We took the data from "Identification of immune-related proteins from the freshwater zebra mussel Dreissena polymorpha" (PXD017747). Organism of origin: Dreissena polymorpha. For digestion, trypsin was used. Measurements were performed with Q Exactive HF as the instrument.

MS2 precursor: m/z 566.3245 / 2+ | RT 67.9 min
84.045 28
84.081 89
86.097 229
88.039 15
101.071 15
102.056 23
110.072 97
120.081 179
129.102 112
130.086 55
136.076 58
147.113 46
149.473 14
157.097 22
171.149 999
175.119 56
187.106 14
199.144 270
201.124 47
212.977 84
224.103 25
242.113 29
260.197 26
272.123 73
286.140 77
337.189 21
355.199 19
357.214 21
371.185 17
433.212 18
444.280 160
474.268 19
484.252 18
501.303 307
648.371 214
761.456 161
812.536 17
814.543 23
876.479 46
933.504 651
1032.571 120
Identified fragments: 84.081 Imm-K-NH3; 86.097 Imm-L/I; 88.039 Imm-D; 120.081 Imm-F; 129.102 y1-H2O; 130.086 y1-NH3; 147.113 y1; 157.097 internal VG; 171.149 a2; 199.144 b2; 201.124 internal SL; 224.103 internal GPS-H2O; 242.113 internal GPS; 260.197 y2; 272.123 internal VGD; 286.140 internal GDL; 355.199 internal GPSL; 444.280 y4; 501.303 y5; 648.371 y6; 761.456 y7; 876.479 y8; 933.504 y9; 1032.571 y10
Proposed peptide: VVGDLFGPSLK
Estimated probability: 99%
Elemental formula: C53H86N12O15
Intensity explained: 88%
Backbone bonds with an ion: 9 of 10
Observed mass: 1130.634 Da
Cleavage: one end was not made by the enzyme